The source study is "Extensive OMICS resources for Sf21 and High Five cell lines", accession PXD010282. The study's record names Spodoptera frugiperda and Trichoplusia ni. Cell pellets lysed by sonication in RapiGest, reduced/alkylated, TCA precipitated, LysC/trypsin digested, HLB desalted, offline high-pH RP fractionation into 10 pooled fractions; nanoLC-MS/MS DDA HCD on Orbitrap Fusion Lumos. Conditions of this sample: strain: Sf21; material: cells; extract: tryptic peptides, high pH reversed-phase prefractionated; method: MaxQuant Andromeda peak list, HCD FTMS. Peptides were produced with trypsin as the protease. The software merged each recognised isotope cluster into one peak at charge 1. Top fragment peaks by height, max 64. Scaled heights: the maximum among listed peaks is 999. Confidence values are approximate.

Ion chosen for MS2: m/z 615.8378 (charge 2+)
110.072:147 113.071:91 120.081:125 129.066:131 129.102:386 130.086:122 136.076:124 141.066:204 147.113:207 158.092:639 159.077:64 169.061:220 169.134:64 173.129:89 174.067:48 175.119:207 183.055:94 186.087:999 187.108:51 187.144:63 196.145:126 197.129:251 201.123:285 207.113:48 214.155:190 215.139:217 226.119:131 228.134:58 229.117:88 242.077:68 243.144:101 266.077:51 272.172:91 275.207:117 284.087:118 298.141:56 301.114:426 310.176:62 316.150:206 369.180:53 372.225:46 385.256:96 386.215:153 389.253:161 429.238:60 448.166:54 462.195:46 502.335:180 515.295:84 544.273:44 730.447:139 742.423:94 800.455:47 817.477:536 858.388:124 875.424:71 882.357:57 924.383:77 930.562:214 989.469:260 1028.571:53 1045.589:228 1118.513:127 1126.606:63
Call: NADISLDLNKK (firm, 99%)
Molecular formula: C52H91N15O19
Mass error: -0.4 ppm
Intensity explained: 58%
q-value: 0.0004
Observed mass: 1229.661 Da
Residues whose order the peaks leave open: N1-A2, L6-D7
Fragment ions: 129.102 y1-H2O | 130.086 y1-NH3 | 147.113 y1 | 158.092 a2 | 169.061 b2-NH3 | 173.129 int(IS-CO) | 186.087 b2 | 201.123 int(IS) | 228.134 int(LN) | 229.117 int(DI) | 243.144 int(NK) | 275.207 y2 | 284.087 b3-NH3 | 298.141 int(DIS-H2O) | 301.114 b3 | 316.150 int(DIS) | 372.225 y3-NH3 | 389.253 y3 | 502.335 y4 | 730.447 y6 | 800.455 y7-NH3 | 817.477 y7 | 930.562 y8 | 1028.571 y9-NH3 | 1045.589 y9